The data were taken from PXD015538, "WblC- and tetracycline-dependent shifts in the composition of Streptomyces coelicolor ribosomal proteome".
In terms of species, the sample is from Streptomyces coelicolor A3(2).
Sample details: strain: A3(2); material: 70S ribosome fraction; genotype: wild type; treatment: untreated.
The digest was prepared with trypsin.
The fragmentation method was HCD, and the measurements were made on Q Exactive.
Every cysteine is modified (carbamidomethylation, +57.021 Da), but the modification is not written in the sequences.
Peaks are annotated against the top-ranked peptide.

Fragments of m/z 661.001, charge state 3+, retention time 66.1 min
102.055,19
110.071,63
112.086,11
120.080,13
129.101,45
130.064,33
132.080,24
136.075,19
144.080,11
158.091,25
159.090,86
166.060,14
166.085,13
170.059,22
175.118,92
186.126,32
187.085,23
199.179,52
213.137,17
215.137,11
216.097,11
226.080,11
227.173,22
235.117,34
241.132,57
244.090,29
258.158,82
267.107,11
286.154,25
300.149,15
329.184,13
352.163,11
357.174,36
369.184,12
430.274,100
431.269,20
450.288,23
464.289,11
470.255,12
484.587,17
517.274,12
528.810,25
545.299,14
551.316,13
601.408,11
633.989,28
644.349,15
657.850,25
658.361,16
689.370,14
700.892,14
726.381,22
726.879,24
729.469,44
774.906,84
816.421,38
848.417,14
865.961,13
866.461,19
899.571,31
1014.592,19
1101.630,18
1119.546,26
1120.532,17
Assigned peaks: y1 +R = 175.12, y4 +ALA = 430.27, y5 +D = 545.30, y8^2+ +RLL = 464.29, y9^2+ +E = 528.81, y11^2+ +EE = 657.85, y12^2+ +H = 726.38, y13^2+ +P = 774.91, y14^2+ +M(ox) = 848.42, b2 +WV = 286.15, y1-NH3 = 158.09, y14-CH4SO^2+ = 816.42, a2 = 258.16, immonium E = 102.06, immonium H = 110.07, immonium R-NH3 = 112.09, immonium W = 159.09, y12^2+ isotope = 726.88
Best hit: WVM(ox)PHEEERLLDALAR
Match probability: 99%
PTMs: oxidation on M3
Share of listed intensity explained: 44%
Source protein: DUF5926 domain-containing protein (SCO3974, Q93J33)
Location: 226-241
Precursor neutral mass: 1979.981 Da
Stretches of unproven order: W1-V2, R9-L11, A13-A15